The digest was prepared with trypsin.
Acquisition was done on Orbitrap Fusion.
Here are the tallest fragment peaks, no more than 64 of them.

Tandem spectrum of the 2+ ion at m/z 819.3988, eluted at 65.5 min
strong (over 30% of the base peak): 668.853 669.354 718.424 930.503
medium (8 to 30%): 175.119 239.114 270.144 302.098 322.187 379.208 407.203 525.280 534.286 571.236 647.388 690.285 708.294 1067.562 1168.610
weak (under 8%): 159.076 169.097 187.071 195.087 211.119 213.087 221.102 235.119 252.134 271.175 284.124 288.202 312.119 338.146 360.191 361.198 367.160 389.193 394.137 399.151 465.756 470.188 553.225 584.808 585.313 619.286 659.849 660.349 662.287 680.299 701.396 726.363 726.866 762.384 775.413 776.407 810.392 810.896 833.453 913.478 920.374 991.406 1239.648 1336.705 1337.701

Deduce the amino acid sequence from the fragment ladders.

The precursor's neutral mass is 1636.783 Da, given m/z 819.3988 and charge 2+.

y series, C-terminal residue first, counted from water plus a proton (19.018):
y1 175.119: +156.101 = R
y2 288.202: +113.083 = L/I
y(n) 647.388: +359.186 = residues left unassigned
y(n) 718.424: +71.036 = A
y(n) 833.453: +115.029 = D
y(n) 930.503: +97.050 = P
y(n) 1067.562: +137.059 = H
y(n) 1168.610: +101.048 = T
y(n) 1239.648: +71.038 = A
y(n) 1336.705: +97.057 = P
From the last y ion to the whole peptide (MH+): 301.09 = residues left unassigned

b ladder as read from the N-terminus, with a proton (1.007) as the base:
b(n) 187.071: +186.064 = maybe W, or A + D, or E + G; order not shown
b(n) 302.098: +115.027 = D
b(n) 399.151: +97.053 = P
b(n) 470.188: +71.037 = A
b(n) 571.236: +101.048 = T
b(n) 708.294: +137.058 = H
b(n) 920.374: +212.080 = maybe D + P; order not shown
b(n) 991.406: +71.032 = A

Partial sequence: {186.064}DPATHPDA{359.186}LR. Read L as L or I.

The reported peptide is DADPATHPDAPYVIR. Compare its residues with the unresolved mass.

The gap of 186.064 is DA, calculated 186.064.
The gap of 359.186 is PYV, calculated 359.185.
The peptide's calculated mass is 1636.785 Da.

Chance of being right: 99%
Annotated peaks:
930.503: y8
669.354: y12++ isotope
668.853: y12++
718.424: y6
1067.562: y9
175.119: y1
407.203: internal-PATH
708.294: b7
571.236: b6
534.286: y9++
239.114: internal-TH
647.388: y5
270.144: internal-PAT
690.285: b7-H2O
525.280: y9-H2O++
302.098: b3
1168.610: y10
169.097: internal-PA
252.134: internal-PAT-H2O
680.299: a7
833.453: y7
660.349: y12-H2O++ isotope
187.071: b2
399.151: b4
659.849: y12-H2O++
470.188: b5
553.225: b6-H2O
159.076: a2
211.119: internal-TH-CO
284.124: internal-ADP
810.896: precursor-H2O++ isotope
235.119: internal-HP
1337.701: y12 isotope
619.286: internal-PATHPD
1239.648: y11
1336.705: y12
288.202: y2
585.313: y10++ isotope
213.087: internal-DP
584.808: y10++
465.756: y8++
913.478: y8-NH3
726.866: y13++ isotope
920.374: b9
271.175: y2-NH3
360.191: internal-PYV
726.363: y13++
810.392: precursor-H2O++
701.396: y6-NH3
221.102: internal-TH-H2O
991.406: b10